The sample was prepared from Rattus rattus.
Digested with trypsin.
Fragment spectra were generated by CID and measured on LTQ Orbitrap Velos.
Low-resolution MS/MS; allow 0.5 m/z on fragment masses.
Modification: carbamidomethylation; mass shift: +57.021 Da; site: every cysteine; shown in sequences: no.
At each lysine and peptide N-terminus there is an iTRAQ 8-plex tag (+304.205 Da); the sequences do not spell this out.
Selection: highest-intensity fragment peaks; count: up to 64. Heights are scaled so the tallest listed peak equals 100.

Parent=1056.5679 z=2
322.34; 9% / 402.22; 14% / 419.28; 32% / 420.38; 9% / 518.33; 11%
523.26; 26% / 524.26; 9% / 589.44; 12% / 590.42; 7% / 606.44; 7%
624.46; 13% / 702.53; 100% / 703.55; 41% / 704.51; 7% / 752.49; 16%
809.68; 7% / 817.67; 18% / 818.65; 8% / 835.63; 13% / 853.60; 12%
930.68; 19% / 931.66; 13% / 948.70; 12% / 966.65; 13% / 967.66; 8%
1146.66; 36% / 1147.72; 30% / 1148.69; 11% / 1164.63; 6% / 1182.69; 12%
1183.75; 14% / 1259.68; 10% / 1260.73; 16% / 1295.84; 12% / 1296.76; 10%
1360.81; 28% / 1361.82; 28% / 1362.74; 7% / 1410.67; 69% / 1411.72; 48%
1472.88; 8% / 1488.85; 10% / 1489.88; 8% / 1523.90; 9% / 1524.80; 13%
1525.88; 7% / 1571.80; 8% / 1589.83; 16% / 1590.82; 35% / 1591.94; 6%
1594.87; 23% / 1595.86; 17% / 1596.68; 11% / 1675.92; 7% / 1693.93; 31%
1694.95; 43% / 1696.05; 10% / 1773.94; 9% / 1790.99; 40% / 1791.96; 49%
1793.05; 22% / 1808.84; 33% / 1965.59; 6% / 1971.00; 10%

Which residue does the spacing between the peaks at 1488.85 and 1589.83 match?
The distance between the peaks is 100.98, which fits the residue mass of threonine (T), 101.05.

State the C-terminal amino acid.
Arginine, written R.

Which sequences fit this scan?
W(diox)TQTLSELDLAVPFR - probable, 90%

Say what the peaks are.
702.53 (y6); 1410.67 (b9); 1791.96 (b13 iso1); 1411.72 (b9 iso1); 703.55 (y6 iso1); 1790.99 (b13); 1146.66 (y10); 419.28 (y3); 1693.93 (b12); 1147.72 (y10 iso1); 1361.82 (y12 iso1); 1360.81 (y12); 523.26 (b1); 1594.87 (b11); 930.68 (y8); 817.67 (y7); 1595.86 (b11 iso1); 752.49 (b3); 1589.83 (y14); 402.22 (y3-NH3); 931.66 (y8 iso1); 966.65 (b5); 835.63 (b4-H2O); 624.46 (b2); 853.60 (b4); 589.44 (y5); 1295.84 (b8); 1182.69 (b7); 948.70 (b5-H2O); 518.33 (y4); 1296.76 (b8 iso1); 1488.85 (y13); 1259.68 (y11); 322.34 (y2); 1523.90 (b10); 524.26 (b1 iso1); 420.38 (y3 iso1); 1773.94 (b13-NH3); 1489.88 (y13 iso1); 818.65 (y7 iso1); 967.66 (b5 iso1); 1571.80 (y14-H2O); 1675.92 (b12-H2O); 606.44 (b2-H2O); 1164.63 (b7-H2O)

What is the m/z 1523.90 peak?
m/z 1523.90 = b10; the first 10 residues (WTQTLSELDL), charge 1+.

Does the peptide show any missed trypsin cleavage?
Missed sites: 0.